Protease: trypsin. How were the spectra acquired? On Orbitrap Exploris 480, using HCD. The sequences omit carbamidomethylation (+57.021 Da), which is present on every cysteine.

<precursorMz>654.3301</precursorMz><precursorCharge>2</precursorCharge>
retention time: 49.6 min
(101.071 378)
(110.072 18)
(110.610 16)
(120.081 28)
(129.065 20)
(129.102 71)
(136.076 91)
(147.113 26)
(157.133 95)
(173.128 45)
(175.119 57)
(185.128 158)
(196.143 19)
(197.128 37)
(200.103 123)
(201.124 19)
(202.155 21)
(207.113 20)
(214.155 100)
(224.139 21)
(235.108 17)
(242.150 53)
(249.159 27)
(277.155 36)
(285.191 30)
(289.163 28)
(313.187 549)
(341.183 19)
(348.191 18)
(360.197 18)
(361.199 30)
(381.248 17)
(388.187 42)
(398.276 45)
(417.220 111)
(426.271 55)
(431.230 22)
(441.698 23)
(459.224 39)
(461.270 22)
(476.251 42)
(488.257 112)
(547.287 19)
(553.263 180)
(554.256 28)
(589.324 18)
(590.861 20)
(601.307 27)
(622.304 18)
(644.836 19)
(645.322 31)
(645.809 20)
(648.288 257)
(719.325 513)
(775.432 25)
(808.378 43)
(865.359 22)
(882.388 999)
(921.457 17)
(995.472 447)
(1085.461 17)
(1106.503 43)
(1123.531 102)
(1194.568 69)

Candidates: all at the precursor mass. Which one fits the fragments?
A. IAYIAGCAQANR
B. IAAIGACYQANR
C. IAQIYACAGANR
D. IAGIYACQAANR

The answer is C. Matched b and y ions by option: 11 for A, 10 for B, 15 for C and 10 for D.

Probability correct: 99%
Ion assignments: y8 (882.39); b3 (313.19); y7 (719.33); y9 (995.47); imm Q (101.07); y6 (648.29); b2 (185.13); int. AQ (200.10); y5 (488.26); y4 (417.22); y10 (1123.53); int. QI-CO (214.16); a2 (157.13); imm Y (136.08); y11 (1194.57); y1 (175.12); b4 (426.27); int. QI (242.15); a4 (398.28); y10-NH3 (1106.50); int. AQIY (476.25); int. IY (277.16); parent-H2O++ (645.32); a3 (285.19); y2 (289.16); int. IY-CO (249.16); y8++ (441.70); y8-NH3 (865.36); int. YA-CO (207.11); int. AG (129.07); y3 (360.20); int. IYA (348.19); int. YA (235.11)